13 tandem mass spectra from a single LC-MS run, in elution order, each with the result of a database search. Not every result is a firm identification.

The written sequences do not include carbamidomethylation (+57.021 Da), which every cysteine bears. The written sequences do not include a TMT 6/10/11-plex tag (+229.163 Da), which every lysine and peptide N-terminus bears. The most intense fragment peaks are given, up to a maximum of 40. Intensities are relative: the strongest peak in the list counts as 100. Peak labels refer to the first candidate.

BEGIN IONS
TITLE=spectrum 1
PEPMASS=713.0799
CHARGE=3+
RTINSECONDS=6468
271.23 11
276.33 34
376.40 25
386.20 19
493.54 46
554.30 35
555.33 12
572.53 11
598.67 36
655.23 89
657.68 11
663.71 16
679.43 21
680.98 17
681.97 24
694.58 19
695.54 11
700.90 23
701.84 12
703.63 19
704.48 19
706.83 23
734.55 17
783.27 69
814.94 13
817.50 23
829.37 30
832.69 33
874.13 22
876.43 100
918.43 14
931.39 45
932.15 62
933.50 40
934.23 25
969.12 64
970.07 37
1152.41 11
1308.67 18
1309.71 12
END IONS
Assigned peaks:
276.33 → y2 +TR
829.37 → y7
1152.41 → y10 +PLL
493.54 → b5^2+
598.67 → b7^2+ +PL
1308.67 → b8 +L
655.23 → b8^2+
703.63 → b9^2+ +P
874.13 → b12^2+ +PED
931.39 → b13^2+ +D
694.58 → b9-H2O^2+
1309.71 → b8 isotope
Peptide: AVVKEPLLPPEDDTR, 0.90
Theoretical neutral mass: 2136.2196 Da
Intensity explained: 33%
From protein: Cadherin-1 (CDH1, P12830)
Position in protein: 735-749
Precursor neutral mass: 2136.218 Da
Residues the ladder does not order: A1-E5, P6-L7, P10-D12, T14-R15

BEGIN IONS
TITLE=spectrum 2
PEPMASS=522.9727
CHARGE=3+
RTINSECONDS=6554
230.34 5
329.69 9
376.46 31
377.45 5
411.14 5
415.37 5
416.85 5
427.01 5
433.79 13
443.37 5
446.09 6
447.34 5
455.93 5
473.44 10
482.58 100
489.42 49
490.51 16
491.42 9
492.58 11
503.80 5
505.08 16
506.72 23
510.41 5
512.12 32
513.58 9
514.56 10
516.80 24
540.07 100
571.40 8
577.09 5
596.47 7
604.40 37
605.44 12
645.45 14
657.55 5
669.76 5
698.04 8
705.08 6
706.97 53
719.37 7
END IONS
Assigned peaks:
376.46 → y1 +K
482.58 → y6^2+
604.40 → b3 +MQD
596.47 → b8^2+
473.44 → y6-H2O^2+
489.42 → y2 or b2
540.07 → y7^2+ or b7^2+
377.45 → y1 isotope
605.44 → b3 isotope
Peptide: MQDVDLFIK, 0.25
Precursor neutral mass: 1565.896 Da

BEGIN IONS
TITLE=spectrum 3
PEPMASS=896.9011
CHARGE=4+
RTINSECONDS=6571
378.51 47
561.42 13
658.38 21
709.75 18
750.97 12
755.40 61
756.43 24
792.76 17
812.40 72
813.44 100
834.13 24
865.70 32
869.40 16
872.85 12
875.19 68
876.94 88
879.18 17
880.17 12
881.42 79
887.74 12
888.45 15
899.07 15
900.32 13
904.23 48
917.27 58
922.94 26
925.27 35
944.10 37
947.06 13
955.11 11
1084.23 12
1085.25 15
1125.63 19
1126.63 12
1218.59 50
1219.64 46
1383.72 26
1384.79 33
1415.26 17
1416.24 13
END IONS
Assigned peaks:
561.42 → y4
658.38 → y5 +P
755.40 → y6 +P
378.51 → y6^2+
812.40 → y7 +G
872.85 → y15^2+
1383.72 → y12-NH3
1084.23 → b17-H2O^2+
756.43 → y6 isotope
Peptide: GFTM(+15.99)IGEHSIYCTVNNDEGEWSGPPPECR, 0.85
Theoretical neutral mass: 3583.5645 Da
Intensity explained: 23%
From protein: Complement decay-accelerating factor (CD55, P08174)
Position in protein: 256-284
Precursor neutral mass: 3583.575 Da
Residues the ladder does not order: G1-V14, N15-S22, P26-R29

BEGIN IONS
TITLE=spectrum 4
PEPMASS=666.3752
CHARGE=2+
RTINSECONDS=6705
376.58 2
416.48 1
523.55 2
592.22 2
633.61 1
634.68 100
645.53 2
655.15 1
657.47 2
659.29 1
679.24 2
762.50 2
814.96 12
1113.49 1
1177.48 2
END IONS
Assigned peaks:
523.55 → y2 +FK
657.47 → precursor-H2O^2+
Peptide: GEM(+15.99)FVFK, 0.90
Theoretical neutral mass: 1330.7361 Da
Intensity explained: 3%
Precursor neutral mass: 1330.736 Da
Residues the ladder does not order: G1-V5, F6-K7

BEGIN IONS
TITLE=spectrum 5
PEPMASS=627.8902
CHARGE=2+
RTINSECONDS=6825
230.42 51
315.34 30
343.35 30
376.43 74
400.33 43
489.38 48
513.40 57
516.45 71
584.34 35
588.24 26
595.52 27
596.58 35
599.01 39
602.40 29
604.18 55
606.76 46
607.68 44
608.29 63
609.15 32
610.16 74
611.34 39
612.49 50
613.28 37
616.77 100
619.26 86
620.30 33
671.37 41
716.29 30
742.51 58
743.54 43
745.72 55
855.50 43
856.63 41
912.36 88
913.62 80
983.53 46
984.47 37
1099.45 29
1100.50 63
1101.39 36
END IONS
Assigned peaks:
671.37 → y6
855.50 → y8 +LA
912.36 → y9 +G
343.35 → b1 +I
983.53 → b8
315.34 → a1
400.33 → y3 or b2
513.40 → y4 or b3
584.34 → y5 or b4
742.51 → y7 or b6
619.26 → precursor-H2O^2+
Peptide: IGLASALQPR, 0.99
Theoretical neutral mass: 1253.7659 Da
Intensity explained: 29%
From protein: Mucin-4 (MUC4, Q99102)
Position in protein: 5021-5030
Precursor neutral mass: 1253.766 Da
Residues the ladder does not order: L3-A4, S5-Q8, P9-R10

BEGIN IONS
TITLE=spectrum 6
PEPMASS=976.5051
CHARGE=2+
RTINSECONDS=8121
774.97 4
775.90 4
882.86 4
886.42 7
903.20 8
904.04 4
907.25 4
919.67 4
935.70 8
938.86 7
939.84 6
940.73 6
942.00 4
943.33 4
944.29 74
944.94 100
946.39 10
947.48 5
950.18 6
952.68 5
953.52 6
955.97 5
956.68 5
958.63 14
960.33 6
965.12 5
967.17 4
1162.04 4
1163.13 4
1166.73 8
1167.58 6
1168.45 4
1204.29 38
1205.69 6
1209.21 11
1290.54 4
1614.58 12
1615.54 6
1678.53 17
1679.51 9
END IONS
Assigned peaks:
886.42 → y8
1290.54 → y11 +FQE
1678.53 → b13
1205.69 → b9-NH3
1679.51 → b13 isotope
Peptide: GM(+15.99)VEFQEGVELVDVR, 0.60
Precursor neutral mass: 1950.996 Da

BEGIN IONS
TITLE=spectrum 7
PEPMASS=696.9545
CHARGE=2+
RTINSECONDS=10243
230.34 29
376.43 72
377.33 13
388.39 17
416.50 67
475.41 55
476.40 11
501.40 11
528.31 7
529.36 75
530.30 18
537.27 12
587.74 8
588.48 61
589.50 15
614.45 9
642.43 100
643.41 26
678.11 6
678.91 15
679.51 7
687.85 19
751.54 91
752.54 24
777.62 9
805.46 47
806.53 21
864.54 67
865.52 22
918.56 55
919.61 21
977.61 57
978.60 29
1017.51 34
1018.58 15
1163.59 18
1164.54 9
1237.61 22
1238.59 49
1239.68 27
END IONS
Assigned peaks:
475.41 → y2 +VK
588.48 → y3 +L
751.54 → y4 +Y
864.54 → y5 +L
977.61 → y6 +L
529.36 → b2 +WL
642.43 → b3 +L
805.46 → b4 +Y
918.56 → b5 +L
1017.51 → b6 +V
388.39 → a1
501.40 → a2
614.45 → a3
376.43 → y1 or y4^2+
687.85 → precursor-H2O^2+
476.40 → y2 isotope
530.30 → b2 isotope
589.50 → y3 isotope
643.41 → b3 isotope
752.54 → y4 isotope
806.53 → b4 isotope
865.52 → y5 isotope
919.61 → b5 isotope
978.60 → y6 isotope
1018.58 → b6 isotope
Peptide: WLLYLVK, 0.99
Theoretical neutral mass: 1391.8946 Da
Intensity explained: 76%
From protein: Integrin alpha-6 (ITGA6, P23229)
Position in protein: 903-909
Precursor neutral mass: 1391.894 Da
Residues the ladder does not order: none

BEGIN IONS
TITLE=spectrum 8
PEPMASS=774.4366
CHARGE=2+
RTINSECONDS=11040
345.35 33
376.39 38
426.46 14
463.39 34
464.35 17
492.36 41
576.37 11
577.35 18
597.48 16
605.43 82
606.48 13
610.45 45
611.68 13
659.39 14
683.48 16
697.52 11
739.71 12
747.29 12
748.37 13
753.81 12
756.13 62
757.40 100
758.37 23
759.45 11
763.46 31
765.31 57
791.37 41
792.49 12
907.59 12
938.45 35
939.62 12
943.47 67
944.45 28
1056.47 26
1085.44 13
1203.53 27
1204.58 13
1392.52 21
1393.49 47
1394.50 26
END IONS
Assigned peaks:
376.39 → y1 +K
463.39 → y2 +S
610.45 → y3 +F
757.40 → y4 +F
943.47 → y5 +W
1056.47 → y6 +L
1203.53 → y7 +F
345.35 → b1 +D
492.36 → b2 +F
605.43 → b3 +L
791.37 → b4 +W
938.45 → b5 +F
1085.44 → b6 +F
577.35 → a3
765.31 → precursor-H2O^2+
606.48 → b3 isotope
758.37 → y4 isotope
792.49 → b4 isotope
939.62 → b5 isotope
944.45 → y5 isotope
1204.58 → y7 isotope
Peptide: DFLWFFSK, 0.99
Theoretical neutral mass: 1546.8590 Da
Intensity explained: 67%
From protein: Sterol O-acyltransferase 1 (SOAT1, P35610)
Position in protein: 435-442
Precursor neutral mass: 1546.859 Da
Residues the ladder does not order: none

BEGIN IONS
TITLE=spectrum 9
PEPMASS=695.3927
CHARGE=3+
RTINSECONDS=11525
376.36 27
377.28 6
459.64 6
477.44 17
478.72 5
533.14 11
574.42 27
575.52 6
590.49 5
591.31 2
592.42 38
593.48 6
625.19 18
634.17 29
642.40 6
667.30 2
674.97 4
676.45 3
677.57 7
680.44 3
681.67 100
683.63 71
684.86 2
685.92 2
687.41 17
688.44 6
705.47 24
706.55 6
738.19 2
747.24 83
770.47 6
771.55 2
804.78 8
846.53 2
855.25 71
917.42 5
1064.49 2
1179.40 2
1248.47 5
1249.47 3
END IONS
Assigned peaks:
376.36 → y1 +K
477.44 → y2 +T
592.42 → y3 +D
705.47 → y4 +L
642.40 → b4
770.47 → b5 +Q
533.14 → b7^2+ +FF
590.49 → b8^2+ +D
634.17 → b9^2+ +S
747.24 → b11^2+ +LL
804.78 → b12^2+ +D
855.25 → b13^2+ +T
574.42 → y3-H2O
687.41 → y4-H2O
625.19 → b9-H2O^2+
681.67 → b10-H2O^2+
377.28 → y1 isotope
575.52 → y3-H2O isotope
593.48 → y3 isotope
706.55 → y4 isotope
771.55 → b5 isotope
Peptide: EIGIQFFDSLLDTK, 0.99
Theoretical neutral mass: 2083.1607 Da
Intensity explained: 79%
From protein: Granulocyte-macrophage colony-stimulating factor receptor subunit alpha (CSF2RA, P15509)
Position in protein: 200-213
Precursor neutral mass: 2083.156 Da
Residues the ladder does not order: E1-I4

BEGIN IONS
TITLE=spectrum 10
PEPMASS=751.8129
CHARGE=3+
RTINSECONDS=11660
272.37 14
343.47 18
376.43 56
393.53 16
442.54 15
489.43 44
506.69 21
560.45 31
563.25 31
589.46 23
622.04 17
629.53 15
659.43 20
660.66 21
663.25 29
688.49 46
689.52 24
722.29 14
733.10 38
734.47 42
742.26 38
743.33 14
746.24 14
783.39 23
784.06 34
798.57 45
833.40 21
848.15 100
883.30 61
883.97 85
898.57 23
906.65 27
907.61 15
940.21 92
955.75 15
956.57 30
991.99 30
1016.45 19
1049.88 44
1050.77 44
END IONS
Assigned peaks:
272.37 → y2 +PR
629.53 → y3 +K
742.26 → y4 +I
1016.45 → y6 +CN
622.04 → y8^2+ +LL
783.39 → y11^2+ +PLL
833.40 → y12^2+ +V
906.65 → y13^2+ +F
956.57 → y14^2+ +V
343.47 → b1 +L
442.54 → b2 +V
589.46 → b3 +F
688.49 → b4 +V
898.57 → b6 +PL
506.69 → b7^2+ +L
563.25 → b8^2+ +L
991.99 → b13^2+
689.52 → b4 isotope
743.33 → y4 isotope
Peptide: LVFVPLLLLCNIKPR, 0.99
Theoretical neutral mass: 2252.4212 Da
Intensity explained: 34%
From protein: Equilibrative nucleoside transporter 1 (SLC29A1, Q99808)
Position in protein: 369-383
Precursor neutral mass: 2252.417 Da
Residues the ladder does not order: P5-L6, C10-N11, P14-R15

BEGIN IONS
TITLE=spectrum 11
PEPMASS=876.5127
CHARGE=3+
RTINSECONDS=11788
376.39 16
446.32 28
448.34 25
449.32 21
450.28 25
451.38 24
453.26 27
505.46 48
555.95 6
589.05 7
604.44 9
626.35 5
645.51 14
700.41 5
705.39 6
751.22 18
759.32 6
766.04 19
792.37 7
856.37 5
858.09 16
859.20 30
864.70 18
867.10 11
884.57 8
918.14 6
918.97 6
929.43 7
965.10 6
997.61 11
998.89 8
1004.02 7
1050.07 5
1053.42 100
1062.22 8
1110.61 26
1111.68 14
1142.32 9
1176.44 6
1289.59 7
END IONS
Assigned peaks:
376.39 → y1 +K
505.46 → y2 +E
604.44 → y3 +V
705.39 → y4 +T
792.37 → y5 +S
453.26 → y6^2+ +L
759.32 → y12^2+
884.57 → b6
997.61 → b7 +L
1110.61 → b8 +L
1062.22 → b18^2+
1053.42 → b18-H2O^2+
1111.68 → b8 isotope
Peptide: ELSLLVLLPDDGVELSTVEK, 0.90
Theoretical neutral mass: 2626.5086 Da
Intensity explained: 45%
From protein: Serpin B9 (SERPINB9, P50453)
Position in protein: 225-244
Precursor neutral mass: 2626.516 Da
Residues the ladder does not order: E1-V6, P9-E14

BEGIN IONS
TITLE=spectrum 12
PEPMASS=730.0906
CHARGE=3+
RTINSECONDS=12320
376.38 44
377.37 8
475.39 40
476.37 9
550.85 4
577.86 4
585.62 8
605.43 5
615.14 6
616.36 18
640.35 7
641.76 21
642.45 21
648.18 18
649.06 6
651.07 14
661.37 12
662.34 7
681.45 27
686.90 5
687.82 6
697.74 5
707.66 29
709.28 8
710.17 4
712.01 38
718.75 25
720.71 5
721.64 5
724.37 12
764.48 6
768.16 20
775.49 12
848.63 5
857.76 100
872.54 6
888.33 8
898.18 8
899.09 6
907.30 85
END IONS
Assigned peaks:
376.38 → y1 +K
475.39 → y2 +V
661.37 → y3 +W
775.49 → y4 +N
888.33 → y5 +L
872.54 → b7
550.85 → b9^2+ +VE
651.07 → b11^2+ +SI
707.66 → b12^2+ +L
764.48 → b13^2+ +N
857.76 → b14^2+ +W
907.30 → b15^2+ +V
848.63 → b14-H2O^2+
898.18 → b15-H2O^2+
724.37 → precursor-H2O^3+
377.37 → y1 isotope
476.37 → y2 isotope
662.34 → y3 isotope
Peptide: AAIGCGIVESILNWVK, 0.90
Theoretical neutral mass: 2187.2491 Da
Intensity explained: 61%
From protein: DNA topoisomerase 2-alpha (TOP2A, P11388)
Position in protein: 401-416
Precursor neutral mass: 2187.250 Da
Residues the ladder does not order: A1-I7, V8-E9, S10-I11

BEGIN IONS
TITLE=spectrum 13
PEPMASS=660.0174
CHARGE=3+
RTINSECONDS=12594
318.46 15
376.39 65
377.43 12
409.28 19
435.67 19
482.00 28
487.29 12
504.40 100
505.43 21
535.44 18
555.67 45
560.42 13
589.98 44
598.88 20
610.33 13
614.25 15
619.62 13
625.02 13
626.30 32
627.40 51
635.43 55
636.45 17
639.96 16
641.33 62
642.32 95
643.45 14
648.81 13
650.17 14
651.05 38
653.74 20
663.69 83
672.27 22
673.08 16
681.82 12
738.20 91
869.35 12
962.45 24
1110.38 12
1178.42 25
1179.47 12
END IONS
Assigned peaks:
376.39 → y1 +K
504.40 → y2 +Q
635.43 → y3 +M
318.46 → y3^2+
869.35 → y5 +SF
619.62 → b3 +EFL
962.45 → b6 +DDL
482.00 → b6^2+
555.67 → b7^2+ +F
598.88 → b8^2+ +S
738.20 → b10^2+ +FM
487.29 → y2-NH3
589.98 → b8-H2O^2+
663.69 → b9-H2O^2+
377.43 → y1 isotope
505.43 → y2 isotope
636.45 → y3 isotope
Peptide: EFLDDLFSFMQK, 0.99
Theoretical neutral mass: 1977.0323 Da
Intensity explained: 54%
Precursor neutral mass: 1977.030 Da
Residues the ladder does not order: E1-L3, D4-L6

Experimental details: The origin of the sample is Homo sapiens. Proximity-labelled cells lysed, methanol-precipitated, reduced/alkylated, biotinylated proteins enriched on streptavidin agarose, on-bead trypsin digestion, TMT10plex labelling, pooled, desalted; LC-MS/MS on Orbitrap Fusion Lumos. Experimental condition: extract: streptavidin enrichment of proximity-biotinylated plasma membrane proteins. Digestion protease: trypsin. How were the spectra acquired? On Orbitrap Fusion Lumos, using CID. Fragment tolerance: 0.5 m/z.